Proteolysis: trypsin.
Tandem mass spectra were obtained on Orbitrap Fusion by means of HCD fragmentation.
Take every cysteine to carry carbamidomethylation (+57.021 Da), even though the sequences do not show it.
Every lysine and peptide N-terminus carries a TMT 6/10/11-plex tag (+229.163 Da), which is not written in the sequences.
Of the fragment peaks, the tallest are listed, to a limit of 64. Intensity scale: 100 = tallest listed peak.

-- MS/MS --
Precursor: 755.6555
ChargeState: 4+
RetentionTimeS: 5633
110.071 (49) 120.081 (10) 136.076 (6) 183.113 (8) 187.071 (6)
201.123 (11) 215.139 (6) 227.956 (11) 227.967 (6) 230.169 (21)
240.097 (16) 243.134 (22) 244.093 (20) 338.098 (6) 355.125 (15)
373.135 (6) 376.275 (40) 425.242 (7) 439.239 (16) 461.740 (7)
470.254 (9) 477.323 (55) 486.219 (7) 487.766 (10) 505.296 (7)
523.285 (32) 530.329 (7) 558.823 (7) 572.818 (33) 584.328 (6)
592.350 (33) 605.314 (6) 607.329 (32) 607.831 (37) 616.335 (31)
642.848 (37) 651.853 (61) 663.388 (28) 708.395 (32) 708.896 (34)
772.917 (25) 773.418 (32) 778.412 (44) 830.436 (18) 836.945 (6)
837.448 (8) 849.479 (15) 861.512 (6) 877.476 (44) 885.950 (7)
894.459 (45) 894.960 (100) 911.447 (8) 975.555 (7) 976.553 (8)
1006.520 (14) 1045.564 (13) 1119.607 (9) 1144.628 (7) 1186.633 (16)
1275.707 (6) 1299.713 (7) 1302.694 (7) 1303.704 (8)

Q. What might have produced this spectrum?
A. RDNYVPAVSALEQDIIEVDADTK
Match confidence: 99%

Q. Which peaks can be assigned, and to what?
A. 651.853 (b10^2); 477.323 (y2); 894.459 (b14^2); 877.476 (b5); 376.275 (y1); 642.848 (b10-18^2); 607.831 (b9-18^2 iso1); 708.896 (b11^2 iso1); 572.818 (b8^2); 592.350 (y3); 773.418 (b12^2 iso1); 607.329 (b9-18^2); 523.285 (b7^2); 708.395 (b11^2); 616.335 (b9^2); 663.388 (y4); 772.917 (b12^2); 243.134 (int LE); 230.169 (whole tag); 244.093 (int QD); 439.239 (b5^2); 355.125 (int EQD-18); 849.479 (a5); 1006.520 (y7); 1045.564 (b7); 487.766 (b6^2); 1119.607 (y8); 837.448 (b13^2 iso1); 1303.704 (b10 iso1); 486.219 (int LEQD); 1144.628 (b8); 1302.694 (b10); 885.950 (b14-17^2); 215.139 (int LE-28); 373.135 (int EQD); 187.071 (int DA); 836.945 (b13^2); 136.076 (imm(Y))

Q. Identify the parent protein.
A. Small ribosomal subunit protein eS17 (RpS17, P17704), residues 81 to 103.

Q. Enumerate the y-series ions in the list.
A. y1, y2, y3, y4, y7 and y8.

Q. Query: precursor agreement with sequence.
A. Since the calculated m/z is 755.6552, the error works out to +0.4 ppm.

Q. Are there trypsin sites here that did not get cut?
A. 1, located after R1.